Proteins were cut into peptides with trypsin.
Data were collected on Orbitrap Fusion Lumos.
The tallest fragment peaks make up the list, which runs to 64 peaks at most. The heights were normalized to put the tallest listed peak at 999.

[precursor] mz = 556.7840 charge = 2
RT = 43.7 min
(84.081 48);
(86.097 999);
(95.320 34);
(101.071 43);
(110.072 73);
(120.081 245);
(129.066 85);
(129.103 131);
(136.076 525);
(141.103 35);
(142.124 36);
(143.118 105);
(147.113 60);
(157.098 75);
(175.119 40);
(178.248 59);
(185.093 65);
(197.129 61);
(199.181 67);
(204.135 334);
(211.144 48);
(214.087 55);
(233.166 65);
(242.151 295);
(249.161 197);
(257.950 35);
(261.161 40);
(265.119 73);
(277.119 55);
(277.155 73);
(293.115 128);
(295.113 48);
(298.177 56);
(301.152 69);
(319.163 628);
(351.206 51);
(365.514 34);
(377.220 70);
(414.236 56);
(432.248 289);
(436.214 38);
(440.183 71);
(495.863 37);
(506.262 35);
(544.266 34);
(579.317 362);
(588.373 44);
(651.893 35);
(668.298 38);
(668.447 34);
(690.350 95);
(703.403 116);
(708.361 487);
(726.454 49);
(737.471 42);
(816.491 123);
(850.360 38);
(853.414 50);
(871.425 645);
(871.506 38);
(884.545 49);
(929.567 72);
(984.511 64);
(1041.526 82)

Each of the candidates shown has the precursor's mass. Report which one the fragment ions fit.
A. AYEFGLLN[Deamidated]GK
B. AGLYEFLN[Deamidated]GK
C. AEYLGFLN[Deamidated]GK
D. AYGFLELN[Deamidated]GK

Answer: B (AGLYEFLN[Deamidated]GK).

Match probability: 99%
Peak labels: 84.081 imm. K-NH3 | 86.097 imm. L/I | 101.071 a2 | 120.081 imm. F | 129.066 b2 | 129.103 y1-H2O | 136.076 imm. Y | 147.113 y1 | 204.135 y2 | 233.166 internal FL-CO | 242.151 b3 | 249.161 internal LY-CO | 261.161 internal FL | 265.119 internal YE-CO | 277.119 internal EF | 277.155 internal LY | 293.115 internal YE | 301.152 y3-H2O | 319.163 y3 | 414.236 y4-H2O | 432.248 y4 | 436.214 y7^2 | 440.183 internal YEF | 579.317 y5 | 690.350 y6-H2O | 708.361 y6 | 853.414 y7-H2O | 871.425 y7 | 984.511 y8 | 1041.526 y9